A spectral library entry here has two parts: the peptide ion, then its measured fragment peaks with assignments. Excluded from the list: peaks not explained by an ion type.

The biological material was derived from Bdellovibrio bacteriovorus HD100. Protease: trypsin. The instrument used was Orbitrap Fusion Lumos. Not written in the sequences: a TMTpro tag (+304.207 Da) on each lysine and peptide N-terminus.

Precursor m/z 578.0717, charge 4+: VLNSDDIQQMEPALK
451.318 <100> <y1>
948.492 <91> <b6>
404.281 <88> <b1>
517.365 <75> <b2>
564.401 <68> <y2>
732.493 <62> <y4>
635.440 <29> <y3>
631.407 <24> <b3>
305.213 <22> <intact tag>
931.471 <19> <b6-NH3>
1061.579 <15> <b7>
366.750 <15> <y4^2>
Posterior probability: 99%

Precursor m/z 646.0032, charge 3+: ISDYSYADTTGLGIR
136.075 <100> <imm Y>
620.357 <88> <b3>
852.441 <70> <b5-H2O>
832.451 <70> <y8>
870.451 <60> <b5>
717.424 <53> <y7>
903.488 <52> <y9>
783.420 <37> <b4>
515.329 <37> <y5>
616.376 <32> <y6>
418.297 <21> <b1>
1066.549 <15> <y10>
885.476 <14> <y9-H2O>
345.225 <13> <y3>
505.329 <13> <b2>
814.440 <11> <y8-H2O>
175.118 <10> <y1>
223.107 <9> <internal YS-CO>
842.459 <9> <a5>
458.307 <8> <y4>
1033.518 <7> <b6>
305.215 <7> <intact tag>
755.423 <7> <a4>
207.113 <6> <internal YA-CO>
251.102 <5> <internal YS>
1153.585 <5> <y11>
390.303 <5> <a1>
1005.521 <5> <a6>
602.344 <5> <b3-H2O>
235.108 <4> <internal YA>
328.198 <4> <y3-NH3>
1015.507 <4> <b6-H2O>
288.201 <4> <y2>
1048.540 <3> <y10-H2O>
233.092 <3> <internal YS-H2O>
498.302 <3> <y5-NH3>
Posterior probability: 99%

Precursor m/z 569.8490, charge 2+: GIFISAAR
622.389 <100> <b3>
475.321 <69> <b2>
305.214 <59> <intact tag>
822.503 <46> <b5>
735.475 <39> <b4>
804.495 <28> <b5-H2O>
229.129 <27> <y2-NH3>
300.167 <26> <y3-NH3>
664.377 <24> <y6>
893.543 <24> <b6>
362.235 <22> <b1>
707.482 <21> <a4>
387.198 <20> <y4-NH3>
404.226 <18> <y4>
560.846 <15> <precursor-H2O^2>
317.193 <13> <y3>
875.539 <12> <b6-H2O>
Posterior probability: 99%

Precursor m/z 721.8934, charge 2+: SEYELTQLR
813.394 <100> <b4>
630.392 <73> <y5>
922.496 <60> <y7>
926.478 <48> <b5>
521.289 <33> <b2>
684.352 <31> <b3>
712.887 <28> <precursor-H2O^2>
1027.526 <25> <b6>
1051.541 <24> <y8>
392.246 <20> <b1>
1009.514 <20> <b6-H2O>
305.215 <17> <intact tag>
1155.584 <16> <b7>
271.176 <14> <y2-NH3>
785.403 <12> <a4>
517.309 <12> <y4>
416.262 <11> <y3>
759.432 <10> <y6>
288.202 <10> <y2>
399.234 <9> <y3-NH3>
500.282 <9> <y4-NH3>
343.197 <8> <internal LTQ>
1137.578 <7> <b7-H2O>
898.483 <7> <a5>
493.293 <7> <a2>
364.252 <5> <a1>
1127.588 <5> <a7>
422.155 <5> <internal EYE>
613.365 <4> <y5-NH3>
Posterior probability: 99%

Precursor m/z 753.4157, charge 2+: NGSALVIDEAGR
432.219 <100> <y4>
747.431 <41> <b5>
846.499 <34> <b6>
303.177 <28> <y3>
1074.611 <25> <b8>
744.902 <24> <precursor-NH3^2>
1087.571 <23> <y11>
634.348 <21> <b4>
419.257 <15> <b1>
744.410 <14> <precursor-H2O^2>
959.585 <10> <b7>
547.246 <10> <y5>
660.331 <10> <y6>
563.311 <9> <b3>
943.519 <8> <y9>
759.397 <8> <y7>
872.482 <8> <y8>
1203.656 <7> <b9>
414.208 <7> <y4-H2O>
1030.545 <7> <y10>
286.151 <5> <y3-NH3>
305.214 <5> <intact tag>
476.279 <4> <b2>
530.219 <4> <y5-NH3>
215.113 <4> <y2-NH3>
606.352 <3> <a4>
391.263 <3> <a1>
245.076 <3> <internal DE>
358.160 <3> <internal IDE>
232.141 <2> <y2>
535.316 <2> <a3>
818.506 <2> <a6>
Posterior probability: 99%